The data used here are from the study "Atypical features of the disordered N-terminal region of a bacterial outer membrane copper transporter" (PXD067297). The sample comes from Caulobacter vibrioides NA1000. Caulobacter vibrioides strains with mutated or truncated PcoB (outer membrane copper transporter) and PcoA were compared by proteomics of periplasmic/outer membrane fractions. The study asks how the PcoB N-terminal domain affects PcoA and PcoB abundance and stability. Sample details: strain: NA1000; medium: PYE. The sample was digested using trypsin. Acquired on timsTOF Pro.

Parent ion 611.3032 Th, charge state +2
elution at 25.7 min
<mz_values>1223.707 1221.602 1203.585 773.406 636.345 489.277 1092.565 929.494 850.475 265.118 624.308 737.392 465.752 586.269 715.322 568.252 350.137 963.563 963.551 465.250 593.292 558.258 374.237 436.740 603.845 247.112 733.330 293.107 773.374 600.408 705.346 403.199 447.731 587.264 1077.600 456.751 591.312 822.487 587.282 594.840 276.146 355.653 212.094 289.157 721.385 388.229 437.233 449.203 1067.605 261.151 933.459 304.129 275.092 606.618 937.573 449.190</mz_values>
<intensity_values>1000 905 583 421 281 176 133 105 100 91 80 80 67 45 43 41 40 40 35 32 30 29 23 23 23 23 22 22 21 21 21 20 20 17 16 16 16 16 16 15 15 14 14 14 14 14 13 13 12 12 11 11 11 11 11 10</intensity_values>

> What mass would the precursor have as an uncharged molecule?
In daltons, 1220.592, from (m/z − 1.00728) × 2.

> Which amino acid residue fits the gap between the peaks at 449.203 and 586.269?
The difference is 137.066, which corresponds to histidine (H), residue mass 137.059.

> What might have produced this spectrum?
EYGVHFTVNR
Match probability: 0.99

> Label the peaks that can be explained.
1221.60: precursor
773.41: y6
636.35: y5
489.28: y4
1092.57: y9
929.49: y8
265.12: a2
586.27: b5
715.32: b6-H2O
568.25: b5-H2O
350.14: b3
465.25: y8²⁺
436.74: y7²⁺
733.33: b6
289.16: y2
388.23: y3
449.20: b4

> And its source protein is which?
Tyrosine--tRNA ligase (tyrS, B8GWL9), residues 146 to 155.

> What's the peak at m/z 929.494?
m/z: 929.494 | Ion: y8 | Description: the last 8 residues (GVHFTVNR), charge 1+